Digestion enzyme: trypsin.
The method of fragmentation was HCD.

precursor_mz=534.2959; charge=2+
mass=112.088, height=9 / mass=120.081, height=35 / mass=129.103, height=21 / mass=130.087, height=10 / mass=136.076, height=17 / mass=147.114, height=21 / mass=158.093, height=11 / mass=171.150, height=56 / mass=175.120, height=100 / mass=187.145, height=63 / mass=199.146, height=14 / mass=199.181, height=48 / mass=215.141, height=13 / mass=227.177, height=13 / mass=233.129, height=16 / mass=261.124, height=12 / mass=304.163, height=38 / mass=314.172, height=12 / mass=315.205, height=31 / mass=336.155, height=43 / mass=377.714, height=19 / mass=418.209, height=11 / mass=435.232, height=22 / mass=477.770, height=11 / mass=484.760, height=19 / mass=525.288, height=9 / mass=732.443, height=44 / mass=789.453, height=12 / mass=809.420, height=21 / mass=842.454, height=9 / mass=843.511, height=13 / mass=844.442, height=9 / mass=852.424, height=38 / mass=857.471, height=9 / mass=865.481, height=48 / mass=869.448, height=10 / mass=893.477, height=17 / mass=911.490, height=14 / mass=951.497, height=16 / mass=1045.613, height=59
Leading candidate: VVDLLAPYR with a sodium ion in place of a proton (+21.982 Da) (unlocalised)
Certainty: moderate, 75%
Close rivals: VVDILAPYR with a sodium ion in place of a proton (+21.982 Da) (unlocalised) (very low, 15%)
Fragment assignments for the leading candidate:
112.088  imm. R-NH3
136.076  imm. Y
158.093  y1-NH3
171.150  a2
175.120  y1
199.146  b2
199.181  internal LL-CO
227.177  internal LL
233.129  internal PY-CO
261.124  internal PY
336.155  b3
418.209  y3-NH3
435.232  y3
484.760  y8²⁺
525.288  prec-H2O²⁺
732.443  y6
852.424  y7-NH3
865.481  a8
869.448  y7
893.477  b8
951.497  y8-NH3